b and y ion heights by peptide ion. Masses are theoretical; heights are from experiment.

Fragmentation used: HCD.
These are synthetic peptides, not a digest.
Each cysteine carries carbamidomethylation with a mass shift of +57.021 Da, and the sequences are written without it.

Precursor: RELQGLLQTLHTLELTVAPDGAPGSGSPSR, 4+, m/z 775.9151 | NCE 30
175.119 2 y1
359.204 4 y3
372.685 40 y8 2+
405.745 1 b7 2+
446.236 2 y4
503.257 6 y5
520.298 3 b9 2+
527.294 2 b4
542.755 28 y12 2+
578.273 7 y13 2+
584.315 2 b5
590.289 9 y6
616.351 4 b16 3+
645.370 8 b11 2+
647.311 18 y7
695.894 13 b12 2+
697.399 7 b6
744.363 100 y8
752.436 15 b13 2+
810.483 5 b7
815.401 3 y9
816.957 56 b14 2+
872.422 17 y10
873.499 31 b15 2+
914.819 1 b27 3+
924.023 23 b16 2+
938.542 3 b8
973.557 8 b17 2+
1009.076 25 b18 2+
1031.532 2 y21 2+
1039.589 2 b9
1084.502 46 y12
1115.115 2 b20 2+
1143.626 2 b21 2+
1152.674 7 b10
1155.539 3 y13
1179.145 3 b22 2+
1289.732 3 b11

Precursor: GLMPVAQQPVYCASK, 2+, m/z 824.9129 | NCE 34
147.113 5 y1
171.113 12 b2
234.145 12 y2
302.153 4 b3
305.182 9 y3
399.206 8 b4
465.213 22 y4
628.276 29 y5
674.340 16 y12 2+
727.344 4 y6
739.860 1 y13 2+
824.397 100 y7
952.456 10 y8
1080.514 12 y9
1151.551 31 y10
1250.620 6 y11
1347.673 18 y12

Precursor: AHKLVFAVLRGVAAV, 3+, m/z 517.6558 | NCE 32
118.086 86 y1
189.123 42 y2
209.103 100 b2
260.160 2 y3
337.198 26 b3
348.713 6 b6 2+
384.232 7 b7 2+
433.766 3 b8 2+
450.282 41 b4
549.351 26 b5
568.359 14 b10 2+
572.352 9 y6
596.869 20 b11 2+
646.404 53 b12 2+
681.922 92 b13 2+
685.436 34 y7
696.419 11 b6
717.441 41 b14 2+
767.456 13 b7
784.504 22 y8
855.541 19 y9
866.525 4 b8
1002.609 4 y10

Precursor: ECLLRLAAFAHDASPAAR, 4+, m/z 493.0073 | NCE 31
175.119 19 y1
207.627 11 y4 2+
246.156 5 y2
251.143 2 y5 2+
290.081 7 b2
317.193 10 y3
412.704 62 y8 2+
414.246 46 y4
448.223 22 y9 2+
464.258 2 b8 2+
466.571 2 b12 3+
485.260 51 y14 3+
501.278 32 y5
521.757 22 y10 2+
522.955 86 y15 3+
557.275 53 y11 2+
560.650 100 y16 3+
572.315 58 y6
573.310 15 b10 2+
592.794 20 y12 2+
613.993 21 y17 3+
649.336 9 y13 2+
687.342 88 y7
699.353 2 b12 2+
824.401 17 y8
895.438 7 y9
927.508 2 b8

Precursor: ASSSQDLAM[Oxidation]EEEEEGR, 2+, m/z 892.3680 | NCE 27
175.119 11 y1
232.140 27 y2
361.183 20 y3
461.199 9 b5
490.226 21 y4
576.226 21 b6
619.268 19 y5
689.310 15 b7
726.301 9 y12 2+
748.311 28 y6
760.347 13 b8
769.817 9 y13 2+
813.333 9 y14 2+
856.849 5 y15 2+
877.353 41 y7
907.383 8 b9
1024.389 71 y8
1095.426 100 y9
1208.510 37 y10
1323.537 50 y11
1451.595 6 y12
1538.628 7 y13

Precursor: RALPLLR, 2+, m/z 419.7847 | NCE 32
175.119 100 y1
219.645 10 b4 2+
228.146 4 b2
249.674 4 y4 2+
288.203 4 y2
306.216 1 y5 2+
341.230 30 b3
401.287 1 y3
498.340 38 y4
551.366 80 b5
611.424 25 y5
664.450 39 b6
682.461 50 y6

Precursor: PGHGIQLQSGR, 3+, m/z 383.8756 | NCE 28
146.574 1 b3 2+
155.081 3 b2
160.090 1 y3 2+
175.085 2 b4 2+
175.119 10 y1
224.119 5 y4 2+
231.627 8 b5 2+
232.140 11 y2
280.661 4 y5 2+
292.140 7 b3
295.656 57 b6 2+
319.172 100 y3
344.690 2 y6 2+
349.162 36 b4
352.198 10 b7 2+
416.227 5 b8 2+
447.231 94 y4
462.246 43 b5
498.273 2 y9 2+
526.783 2 y10 2+
560.315 61 y5
590.305 46 b6
688.374 9 y6
703.389 13 b7

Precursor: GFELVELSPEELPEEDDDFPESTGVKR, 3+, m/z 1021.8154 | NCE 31
175.119 36 y1
205.097 70 b2
303.214 9 y2
324.195 7 y6 2+
334.140 100 b3
447.224 55 b4
459.304 11 y4
546.292 21 b5
560.352 7 y5
647.383 15 y6
675.335 20 b6
788.419 9 b7
860.887 61 y15 2+
873.479 50 y8
875.451 12 b8
917.429 15 y16 2+
981.950 14 y17 2+
1020.547 42 y9
1046.471 8 y18 2+
1094.998 92 y19 2+
1135.574 19 y10
1138.514 61 y20 2+
1195.056 20 y21 2+
1250.601 26 y11
1259.577 35 y22 2+
1309.111 9 y23 2+
1343.673 8 b12
1365.628 12 y12
1365.653 12 y24 2+
1494.671 11 y13
1569.768 11 b14
1720.766 74 y15
1833.850 10 y16

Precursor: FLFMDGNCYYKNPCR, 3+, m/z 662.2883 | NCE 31
175.119 11 y1
261.160 63 b2
335.150 2 y2
408.228 9 b3
419.205 1 y6 2+
432.202 61 y3
500.737 1 y7 2+
539.269 1 b4
546.245 48 y4
580.752 10 y8 2+
637.774 6 y9 2+
666.285 57 y10 2+
674.340 25 y5
723.798 69 y11 2+
789.318 64 y12 2+
837.404 31 y6
862.853 100 y13 2+
919.395 8 y14 2+
1000.467 19 y7
1160.498 10 y8
1274.541 3 y9
1331.562 5 y10
1446.589 9 y11